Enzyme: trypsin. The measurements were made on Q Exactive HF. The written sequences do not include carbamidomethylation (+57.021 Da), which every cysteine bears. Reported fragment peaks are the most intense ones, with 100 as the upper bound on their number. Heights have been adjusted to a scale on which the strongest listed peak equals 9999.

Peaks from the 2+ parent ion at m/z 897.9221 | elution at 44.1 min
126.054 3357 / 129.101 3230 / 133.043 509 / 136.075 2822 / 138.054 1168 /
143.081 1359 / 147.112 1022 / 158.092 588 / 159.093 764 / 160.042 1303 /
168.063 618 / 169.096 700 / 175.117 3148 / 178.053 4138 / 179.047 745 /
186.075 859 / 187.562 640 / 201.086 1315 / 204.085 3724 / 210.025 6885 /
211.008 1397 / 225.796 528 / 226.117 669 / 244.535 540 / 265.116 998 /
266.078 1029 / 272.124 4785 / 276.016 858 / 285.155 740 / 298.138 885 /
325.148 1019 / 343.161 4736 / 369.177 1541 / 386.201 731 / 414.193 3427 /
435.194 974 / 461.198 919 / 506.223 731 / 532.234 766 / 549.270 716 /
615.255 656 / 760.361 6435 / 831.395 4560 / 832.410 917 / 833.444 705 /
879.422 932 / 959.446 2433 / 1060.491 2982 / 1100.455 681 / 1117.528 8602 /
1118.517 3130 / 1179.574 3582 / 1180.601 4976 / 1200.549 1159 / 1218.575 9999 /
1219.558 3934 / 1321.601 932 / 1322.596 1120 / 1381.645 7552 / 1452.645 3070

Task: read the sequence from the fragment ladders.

For the precursor at m/z 897.9221 in charge state 2+, the neutral mass is 1793.830 Da.

y series, read from the C-terminus, starting from water plus a proton (19.018):
y1 175.117: +156.099 = R
y3 435.194: +260.077 = a gap that may be E + M (this step gives no order)
y(n) 760.361: +325.167 = an unresolved gap
y(n) 831.395: +71.034 = A
y(n) 959.446: +128.051 = Q
y(n) 1060.491: +101.045 = T
y(n) 1117.528: +57.037 = G
y(n) 1218.575: +101.047 = T
y(n) 1381.645: +163.070 = Y
MH+ - last y ion: 413.19 = an unresolved gap

b series read N-terminus first; origin at a proton (1.007):
b2 143.081: +142.074 = tentatively A + A
b3 272.124: +129.043 = E
b4 343.161: +71.037 = A
b5 414.193: +71.032 = A

That gives (142.074 Da)EAAYTGTQA(325.167 Da)(260.077 Da)R; these steps do not settle the rest.

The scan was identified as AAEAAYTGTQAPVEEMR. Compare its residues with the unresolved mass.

The gap of 142.074 is AA, calculated 142.074.
The gap of 325.167 is PVE, calculated 325.164.
The gap of 260.077 is EM, calculated 260.083.
The peptide's calculated mass is 1793.825 Da.

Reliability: confident, 99%
Fragment annotation: 175.12 = y1 +R, 435.19 = y3 +EM, 760.36 = y6 +PVE, 831.40 = y7 +A, 959.45 = y8 +Q, 1060.49 = y9 +T, 1117.53 = y10 +G, 1218.58 = y11 +T, 1381.65 = y12 +Y, 1452.65 = y13 +A, 143.08 = b2 +AA, 272.12 = b3 +E, 343.16 = b4 +A, 414.19 = b5 +A, 158.09 = y1-17, 1200.55 = y11-18, 325.15 = b4-18, 386.20 = a5, 169.10 = AP internal, 201.09 = AE internal, 265.12 = YT internal, 136.08 = Y immonium